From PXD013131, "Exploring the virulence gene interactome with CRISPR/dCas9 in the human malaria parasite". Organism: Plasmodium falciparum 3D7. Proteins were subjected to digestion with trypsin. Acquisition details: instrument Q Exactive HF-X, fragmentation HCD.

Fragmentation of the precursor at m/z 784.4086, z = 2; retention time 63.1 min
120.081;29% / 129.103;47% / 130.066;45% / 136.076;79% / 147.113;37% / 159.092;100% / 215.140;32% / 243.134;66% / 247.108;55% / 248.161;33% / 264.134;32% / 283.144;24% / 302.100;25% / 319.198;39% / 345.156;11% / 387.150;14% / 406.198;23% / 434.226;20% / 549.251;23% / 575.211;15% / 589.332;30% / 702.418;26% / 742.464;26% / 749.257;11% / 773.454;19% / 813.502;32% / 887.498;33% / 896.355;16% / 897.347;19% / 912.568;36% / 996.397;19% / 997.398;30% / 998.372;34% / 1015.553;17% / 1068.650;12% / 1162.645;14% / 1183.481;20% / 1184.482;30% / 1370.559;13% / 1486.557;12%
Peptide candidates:
1. LEYFQNALGNVATK (firm, 99%)
Share of listed intensity explained: 43%
Backbone bonds with an ion: 10 of 13
Precursor neutral mass: 1566.803 Da
Assigned peaks:
- 120.081: immonium F
- 129.103: y1-H2O+
- 136.076: immonium Y
- 147.113: y1+
- 215.140: a2+
- 243.134: b2+
- 248.161: y2+
- 319.198: y3+
- 406.198: b3+
- 589.332: y6+
- 702.418: y7+
- 773.454: y8+
- 887.498: y9+
- 1015.553: y10+